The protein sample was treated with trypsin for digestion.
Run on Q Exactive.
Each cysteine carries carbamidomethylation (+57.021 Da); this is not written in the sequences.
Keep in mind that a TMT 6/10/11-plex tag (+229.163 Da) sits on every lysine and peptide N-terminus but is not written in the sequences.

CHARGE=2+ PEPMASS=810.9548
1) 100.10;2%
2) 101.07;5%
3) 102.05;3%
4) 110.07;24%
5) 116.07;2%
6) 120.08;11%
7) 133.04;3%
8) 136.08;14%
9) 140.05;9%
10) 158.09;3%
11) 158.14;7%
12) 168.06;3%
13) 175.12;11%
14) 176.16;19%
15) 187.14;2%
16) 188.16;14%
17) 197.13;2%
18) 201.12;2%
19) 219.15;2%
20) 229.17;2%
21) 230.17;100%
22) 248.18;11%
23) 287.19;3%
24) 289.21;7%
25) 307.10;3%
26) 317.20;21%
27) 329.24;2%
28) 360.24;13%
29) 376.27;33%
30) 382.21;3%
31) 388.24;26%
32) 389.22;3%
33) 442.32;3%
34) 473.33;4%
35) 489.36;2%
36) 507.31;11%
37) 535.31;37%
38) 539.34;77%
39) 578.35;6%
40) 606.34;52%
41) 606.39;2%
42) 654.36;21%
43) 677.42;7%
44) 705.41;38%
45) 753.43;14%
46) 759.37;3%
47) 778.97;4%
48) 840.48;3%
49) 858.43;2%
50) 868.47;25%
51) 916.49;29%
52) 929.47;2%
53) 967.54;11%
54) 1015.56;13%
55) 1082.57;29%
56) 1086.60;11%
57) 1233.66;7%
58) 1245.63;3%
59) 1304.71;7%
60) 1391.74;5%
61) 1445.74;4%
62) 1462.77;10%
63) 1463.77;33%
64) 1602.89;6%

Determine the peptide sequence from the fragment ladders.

The precursor has m/z 810.9548 and charge 2+, which gives a neutral mass of 1619.895 Da.

y series, C-terminal residue first, counted from water plus a proton (19.018):
y1 376.27: +357.25 = K(+229.16)
y2 539.34: +163.07 = Y
y3 654.36: +115.02 = D
y4 753.43: +99.07 = V
y5 916.49: +163.06 = Y
y6 1015.56: +99.07 = V
y7 1086.60: +71.04 = A
y8 1233.66: +147.06 = F
y9 1304.71: +71.05 = A
MH+ exceeds the last y ion by 316.19, corresponding to S with the terminal +229.16

b ions, from the N-terminus, starting at a proton (1.007):
b1 317.20: +316.19 = S with the terminal +229.16
b2 388.24: +71.04 = A
b3 535.31: +147.07 = F
b4 606.34: +71.03 = A
b5 705.41: +99.07 = V
b6 868.47: +163.06 = Y
b7 967.54: +99.07 = V
b8 1082.57: +115.03 = D
b9 1245.63: +163.06 = Y
From the last b ion up to MH+ less water: 357.26 = K(+229.16)

Sequence matched: SAFAVYVDYK (theoretical mass 1619.896 Da).

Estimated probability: 99%
Peak identities: 120.08 [F immonium], 136.08 [Y immonium], 230.17 [intact tag], 289.21 [a1], 317.20 [b1], 360.24 [a2], 376.27 [y1], 388.24 [b2], 389.22 [AFAV internal], 507.31 [a3], 535.31 [b3], 539.34 [y2], 578.35 [a4], 606.34 [b4], 654.36 [y3], 677.42 [a5], 705.41 [b5], 753.43 [y4], 840.48 [a6], 868.47 [b6], 916.49 [y5], 967.54 [b7], 1015.56 [y6], 1082.57 [b8], 1086.60 [y7], 1233.66 [y8], 1245.63 [b9], 1304.71 [y9]